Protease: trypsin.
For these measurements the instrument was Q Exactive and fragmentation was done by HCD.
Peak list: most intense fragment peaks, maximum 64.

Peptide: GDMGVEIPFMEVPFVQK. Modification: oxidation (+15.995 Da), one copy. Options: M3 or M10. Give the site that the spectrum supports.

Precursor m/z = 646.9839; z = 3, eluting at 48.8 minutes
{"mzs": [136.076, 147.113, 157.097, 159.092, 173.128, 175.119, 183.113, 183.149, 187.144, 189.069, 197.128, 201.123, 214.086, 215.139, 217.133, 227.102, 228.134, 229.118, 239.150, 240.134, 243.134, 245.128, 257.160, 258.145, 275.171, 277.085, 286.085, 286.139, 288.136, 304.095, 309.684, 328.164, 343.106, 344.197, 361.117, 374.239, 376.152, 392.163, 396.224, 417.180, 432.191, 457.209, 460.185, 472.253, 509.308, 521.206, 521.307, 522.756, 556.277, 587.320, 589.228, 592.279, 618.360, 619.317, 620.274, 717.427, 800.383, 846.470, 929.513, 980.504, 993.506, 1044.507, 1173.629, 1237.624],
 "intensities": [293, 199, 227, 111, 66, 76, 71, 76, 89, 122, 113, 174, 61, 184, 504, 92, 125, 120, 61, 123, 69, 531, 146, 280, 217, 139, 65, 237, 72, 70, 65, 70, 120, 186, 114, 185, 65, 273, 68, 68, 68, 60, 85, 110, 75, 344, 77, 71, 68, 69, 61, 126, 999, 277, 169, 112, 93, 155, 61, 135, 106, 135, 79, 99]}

GDMGVEIPFM(+15.99)EVPFVQK, modified at M10. For b4 at 361.117, y10 2+ at 619.317 and y8 at 993.506, M10 gives a match and placement on M3 gives none.

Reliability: 0.99
Peaks accounted for: 147.11 (y1), 257.16 (y2-H2O), 258.15 (y2-NH3), 275.17 (y2), 286.09 (b3-H2O), 286.14 (internal GVE), 288.14 (internal MGV), 304.10 (b3), 309.68 (y5 2+), 343.11 (b4-H2O), 344.20 (internal VPF), 361.12 (b4), 374.24 (y3), 376.15 (internal M(+15.99)EV), 392.16 (internal PFM(+15.99)), 417.18 (internal MGVE), 432.19 (a5), 460.19 (b5), 472.25 (internal PFVQ), 521.21 (internal PFM(+15.99)E), 521.31 (y4), 587.32 (y10-CH4SO 2+), 589.23 (b6), 618.36 (y5), 619.32 (y10 2+), 620.27 (internal PFM(+15.99)EV), 717.43 (y6), 846.47 (y7), 929.51 (y8-CH4SO), 993.51 (y8), 1173.63 (y10-CH4SO), 1237.62 (y10)